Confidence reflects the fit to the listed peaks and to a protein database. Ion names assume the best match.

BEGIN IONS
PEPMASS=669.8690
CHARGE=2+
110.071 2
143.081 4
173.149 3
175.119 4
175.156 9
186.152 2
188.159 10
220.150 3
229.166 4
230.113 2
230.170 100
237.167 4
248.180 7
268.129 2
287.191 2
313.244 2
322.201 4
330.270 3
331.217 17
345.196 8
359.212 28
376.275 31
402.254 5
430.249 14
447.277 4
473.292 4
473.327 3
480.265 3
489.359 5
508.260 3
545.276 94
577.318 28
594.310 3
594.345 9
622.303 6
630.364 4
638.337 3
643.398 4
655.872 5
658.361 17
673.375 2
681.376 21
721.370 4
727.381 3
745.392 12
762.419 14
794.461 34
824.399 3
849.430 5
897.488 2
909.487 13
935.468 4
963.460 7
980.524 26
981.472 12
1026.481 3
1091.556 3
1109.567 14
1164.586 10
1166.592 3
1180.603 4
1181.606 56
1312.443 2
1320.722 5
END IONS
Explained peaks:
  376.275 y1 +K[TMT6plex]
  594.345 y2 +W[Dioxidation]
  681.376 y3 +S
  794.461 y4 +L
  909.487 y5 +D
  980.524 y6 +A
  359.212 b1 +[TMT6plex]-E
  430.249 b2 +A
  545.276 b3 +D
  658.361 b4 +L
  745.392 b5 +S
  963.460 b6 +W[Dioxidation]
  577.318 y2-NH3
  727.381 b5-H2O
  331.217 a1
  402.254 a2
  630.364 a4
  935.468 a6
  230.170 intact tag
Matches:
1. [TMT6plex]-EADLSW[Dioxidation]K[TMT6plex]	0.90
Mods: a TMT 6/10/11-plex tag on the N-terminus, dioxidation on W6 and a TMT 6/10/11-plex tag on K7; Elemental formula: C54[13C]8H97N11[15N]2O19; Error: +0.1 ppm; Share of listed intensity explained: 64%; Bonds covered: 6 of 6; Source protein: Eukaryotic translation initiation factor 4 gamma 3 (Eif4g3, Q80XI3); Position in protein: 1372-1378; Precursor neutral mass: 1337.723 Da; Stretches of unproven order: none

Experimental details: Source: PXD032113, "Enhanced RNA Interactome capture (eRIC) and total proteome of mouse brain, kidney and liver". Species sampled: Mus musculus. The sample: strain: C57BL/6J; genotype: wild type. Proteins were proteolysed with trypsin. Acquisition instrument: Orbitrap Fusion Lumos.